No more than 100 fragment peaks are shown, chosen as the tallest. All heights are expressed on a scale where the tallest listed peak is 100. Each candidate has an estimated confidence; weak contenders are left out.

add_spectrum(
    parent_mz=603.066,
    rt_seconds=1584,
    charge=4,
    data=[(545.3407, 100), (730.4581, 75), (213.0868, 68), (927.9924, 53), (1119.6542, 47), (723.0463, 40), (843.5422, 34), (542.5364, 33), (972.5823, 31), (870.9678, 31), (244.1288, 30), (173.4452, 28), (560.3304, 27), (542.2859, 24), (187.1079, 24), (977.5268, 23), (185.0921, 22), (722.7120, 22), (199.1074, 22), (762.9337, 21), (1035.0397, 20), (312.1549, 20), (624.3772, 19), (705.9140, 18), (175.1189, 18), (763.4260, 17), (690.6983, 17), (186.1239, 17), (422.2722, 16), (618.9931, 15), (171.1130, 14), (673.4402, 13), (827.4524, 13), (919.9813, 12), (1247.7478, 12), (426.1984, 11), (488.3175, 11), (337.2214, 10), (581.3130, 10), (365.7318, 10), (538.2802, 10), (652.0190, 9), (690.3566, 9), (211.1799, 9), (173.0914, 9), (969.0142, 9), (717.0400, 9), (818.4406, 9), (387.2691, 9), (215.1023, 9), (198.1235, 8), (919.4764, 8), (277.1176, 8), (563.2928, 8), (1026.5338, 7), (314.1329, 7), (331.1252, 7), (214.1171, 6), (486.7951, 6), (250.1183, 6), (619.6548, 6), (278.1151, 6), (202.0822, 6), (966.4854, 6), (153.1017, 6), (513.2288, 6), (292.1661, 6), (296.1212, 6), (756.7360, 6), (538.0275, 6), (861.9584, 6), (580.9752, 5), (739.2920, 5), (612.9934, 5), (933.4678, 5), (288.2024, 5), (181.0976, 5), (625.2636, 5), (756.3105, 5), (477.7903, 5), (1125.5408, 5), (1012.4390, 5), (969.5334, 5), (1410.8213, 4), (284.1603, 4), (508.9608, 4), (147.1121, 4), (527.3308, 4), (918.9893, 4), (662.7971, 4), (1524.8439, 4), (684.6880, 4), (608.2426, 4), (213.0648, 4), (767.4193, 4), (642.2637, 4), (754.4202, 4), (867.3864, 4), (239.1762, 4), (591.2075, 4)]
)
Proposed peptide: AATPDVNSENYKFEIGKGTVLR
Estimated confidence: 99%
Modifications: none
Formula: C106H169N29O35
Backbone bonds with an ion: 19 of 21
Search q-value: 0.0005
Precursor neutral mass: 2408.235 Da
Annotation: 545.3407 y5 | 730.4581 y7 | 213.0868 int. PD | 927.9924 y16++ | 1119.6542 y10 | 723.0463 y19+++ iso1 | 843.5422 y8 | 542.5364 y19++++ iso1 | 972.5823 y9 | 870.9678 y15++ | 244.1288 b3 | 560.3304 y10++ | 542.2859 y19++++ | 187.1079 int. DV-CO | 977.5268 y17++ | 185.0921 int. PD-CO | 722.7120 y19+++ | 199.1074 int. TP | 762.9337 y13++ | 1035.0397 y18++ | 312.1549 int. PDV | 624.3772 y11++ | 705.9140 y12++ | 175.1189 y1 | 186.1239 int. GK | 422.2722 y8++ | 618.9931 y16+++ | 171.1130 int. IG | 673.4402 y6 | 827.4524 y14++ | 919.9813 y16-NH3++ iso1 | 1247.7478 y11 | 426.1984 int. PDVN | 488.3175 y4 | 337.2214 y6++ | 581.3130 y15+++ iso1 | 365.7318 y7++ | 652.0190 y17+++ | 690.3566 y18+++ | 173.0914 int. AT | 969.0142 y17-NH3++ | 818.4406 y14-H2O++ | 387.2691 y3 | 215.1023 int. DV | 919.4764 y16-NH3++ | 277.1176 int. FE | 1026.5338 y18-NH3++ | 314.1329 int. TPD | 331.1252 int. NSE | 214.1171 int. VN | 486.7951 y9++ | 250.1183 int. NY-CO | 278.1151 int. NY | 202.0822 int. NS | 513.2288 int. PDVNS | 292.1661 int. YK | 861.9584 y15-H2O++ | 580.9752 y15+++ | 288.2024 y2 | 181.0976 int. TP-H2O | 477.7903 y9-H2O++ | 1410.8213 y12 | 508.9608 y13+++ | 527.3308 y5-H2O | 918.9893 y16-H2O++ | 1524.8439 y13 | 754.4202 y13-NH3++ | 867.3864 b9-H2O

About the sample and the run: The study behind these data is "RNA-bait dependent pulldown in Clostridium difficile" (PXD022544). The sample was obtained from Clostridioides difficile 630. The sample: strain: 630; material: cell lysate; extract: RNA-bait pull-down eluate (streptavidin beads). The peptides result from digestion with trypsin. How were the spectra acquired? On Orbitrap Fusion, using HCD.